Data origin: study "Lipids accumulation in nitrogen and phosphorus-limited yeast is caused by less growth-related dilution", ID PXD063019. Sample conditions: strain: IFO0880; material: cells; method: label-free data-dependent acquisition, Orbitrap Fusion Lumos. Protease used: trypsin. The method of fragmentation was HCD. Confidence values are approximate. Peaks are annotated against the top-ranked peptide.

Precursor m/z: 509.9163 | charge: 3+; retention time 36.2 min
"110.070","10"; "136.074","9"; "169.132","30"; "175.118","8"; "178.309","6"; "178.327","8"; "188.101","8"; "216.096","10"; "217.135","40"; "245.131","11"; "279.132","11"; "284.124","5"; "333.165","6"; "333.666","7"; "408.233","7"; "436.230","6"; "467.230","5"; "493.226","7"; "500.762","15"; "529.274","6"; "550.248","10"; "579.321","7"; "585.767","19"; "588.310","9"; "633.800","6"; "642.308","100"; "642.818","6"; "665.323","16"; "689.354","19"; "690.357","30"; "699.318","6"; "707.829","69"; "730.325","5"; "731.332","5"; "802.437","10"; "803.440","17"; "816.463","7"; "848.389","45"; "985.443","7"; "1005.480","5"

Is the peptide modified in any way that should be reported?
Negative.

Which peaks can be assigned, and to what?
279.132: y2, 848.389: y8, 985.443: y9, 493.226: y9++, 550.248: y10++, 585.767: y11++, 642.308: y12++, 707.829: y13++, 245.131: b2, 633.800: y12-NH3++, 699.318: y13-NH3++, 665.323: b13-NH3++, 217.135: a2, 436.230: int LANH, 110.070: imm H, 136.074: imm Y

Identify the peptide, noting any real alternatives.
IMLANHPDRGGSPY
Confidence: almost certain, 99%

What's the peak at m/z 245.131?
It is b2 at m/z 245.131: the first 2 residues (IM), charge 1+.

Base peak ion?
The ion observed at m/z 642.308 is y12++. It represents the last 12 residues (LANHPDRGGSPY), charge 2+.

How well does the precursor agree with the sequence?
The theoretical value, m/z 509.9173, yields a relative error of -1.9 ppm.

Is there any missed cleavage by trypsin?
1 in total, after R9.